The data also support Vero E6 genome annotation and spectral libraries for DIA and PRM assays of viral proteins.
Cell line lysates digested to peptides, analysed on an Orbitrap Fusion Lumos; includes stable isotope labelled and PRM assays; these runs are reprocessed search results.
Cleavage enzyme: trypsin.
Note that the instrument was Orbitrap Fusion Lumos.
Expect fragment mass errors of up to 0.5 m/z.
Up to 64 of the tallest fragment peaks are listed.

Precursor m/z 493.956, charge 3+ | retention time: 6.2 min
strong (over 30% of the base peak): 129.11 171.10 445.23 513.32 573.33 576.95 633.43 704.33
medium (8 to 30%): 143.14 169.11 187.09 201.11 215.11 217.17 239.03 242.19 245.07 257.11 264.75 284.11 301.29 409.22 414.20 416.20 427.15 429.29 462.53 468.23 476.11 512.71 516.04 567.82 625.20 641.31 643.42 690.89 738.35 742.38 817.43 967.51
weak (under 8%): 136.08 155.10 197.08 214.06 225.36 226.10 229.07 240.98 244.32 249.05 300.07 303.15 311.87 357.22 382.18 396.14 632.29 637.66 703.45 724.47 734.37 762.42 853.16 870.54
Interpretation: VDLKGPQVDVKGPK (0.99)
Theoretical neutral mass: 1478.8457 Da; Share of listed intensity explained: 52%
Fragment matches:
244.32 y2
301.29 y3
429.29 y4
264.75 y5^2
643.42 y6
742.38 y7
870.54 y8
967.51 y9
512.71 y10^2
576.95 y11^2
633.43 y12^2
690.89 y13^2
215.11 b2
513.32 b5
257.11 b5^2
738.35 b7
445.23 b13^3
129.11 y1-H2O
226.10 y2-H2O
724.47 y7-H2O
567.82 y11-H2O^2
197.08 b2-H2O
187.09 a2
468.23 b9-NH3^2 or b9-H2O^2